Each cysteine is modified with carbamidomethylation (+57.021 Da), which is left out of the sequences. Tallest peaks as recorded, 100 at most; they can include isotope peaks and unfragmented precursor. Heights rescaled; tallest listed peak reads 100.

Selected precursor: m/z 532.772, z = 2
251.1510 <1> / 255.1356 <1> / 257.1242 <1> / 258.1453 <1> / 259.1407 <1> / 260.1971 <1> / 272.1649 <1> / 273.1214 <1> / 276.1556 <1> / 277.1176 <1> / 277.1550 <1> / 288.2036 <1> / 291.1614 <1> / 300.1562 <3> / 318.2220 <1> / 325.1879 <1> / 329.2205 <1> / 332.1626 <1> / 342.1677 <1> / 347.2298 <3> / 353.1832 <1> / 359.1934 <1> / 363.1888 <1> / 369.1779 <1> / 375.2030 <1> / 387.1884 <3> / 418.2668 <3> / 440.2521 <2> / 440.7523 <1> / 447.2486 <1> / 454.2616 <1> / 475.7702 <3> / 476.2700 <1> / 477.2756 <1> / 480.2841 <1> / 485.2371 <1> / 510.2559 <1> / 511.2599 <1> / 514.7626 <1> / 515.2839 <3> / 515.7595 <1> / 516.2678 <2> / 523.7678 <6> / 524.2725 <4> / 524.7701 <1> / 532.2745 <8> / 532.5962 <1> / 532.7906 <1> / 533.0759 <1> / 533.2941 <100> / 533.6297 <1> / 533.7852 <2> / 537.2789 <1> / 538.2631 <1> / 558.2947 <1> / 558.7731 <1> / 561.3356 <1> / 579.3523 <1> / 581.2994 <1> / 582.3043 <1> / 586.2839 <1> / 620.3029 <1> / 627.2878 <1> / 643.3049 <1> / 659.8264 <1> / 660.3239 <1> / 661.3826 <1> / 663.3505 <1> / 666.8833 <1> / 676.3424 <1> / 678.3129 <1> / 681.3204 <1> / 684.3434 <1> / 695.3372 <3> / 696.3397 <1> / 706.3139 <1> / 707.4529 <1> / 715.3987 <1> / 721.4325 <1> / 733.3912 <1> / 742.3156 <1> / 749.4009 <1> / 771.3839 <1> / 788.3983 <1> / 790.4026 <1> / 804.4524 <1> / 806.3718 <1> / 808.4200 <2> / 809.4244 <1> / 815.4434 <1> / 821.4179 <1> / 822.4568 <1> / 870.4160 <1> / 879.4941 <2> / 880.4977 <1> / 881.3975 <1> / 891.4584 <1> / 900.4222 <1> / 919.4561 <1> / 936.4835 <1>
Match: QQINAFSEK
Confidence: 0.99
Modifications: none | Theoretical neutral mass: 1063.5298 Da | Explained intensity: 15% | Bond coverage: 7 of 8 | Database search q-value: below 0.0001 | Source protein: Adenylate cyclase (MXAN_3956, Q1D5D7) | Protein positions: 314-322 | Taxon: Myxococcus xanthus | Order taken from the database: E8-K9
Fragment annotation:
b_2 257.12
y_2-H2O 258.15
y_2 276.16
b_3-NH3 353.18
y_3 363.19
y_4 510.26
y_4 isotope 511.26
prec-H2O^2 523.77
prec-H2O^2 isotope 524.27
prec-H2O^2 2nd isotope 524.77
b_5-H2O 537.28
b_5-NH3 538.26
y_5 581.30
y_5 isotope 582.30
y_6-NH3 678.31
b_6-H2O 684.34
y_6 695.34
y_6 isotope 696.34
b_7-H2O 771.38
y_7-H2O 790.40
y_7 808.42
y_7 isotope 809.42
b_8-H2O 900.42
y_8-NH3 919.46
y_8 936.48

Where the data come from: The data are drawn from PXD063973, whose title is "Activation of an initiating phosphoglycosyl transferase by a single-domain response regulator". Derived from Myxococcus xanthus DK 1622. The sample: strain: DK1622 background; material: cells. Proteolysis was carried out with trypsin. For these measurements the instrument was Orbitrap Exploris 480 and fragmentation was done by HCD.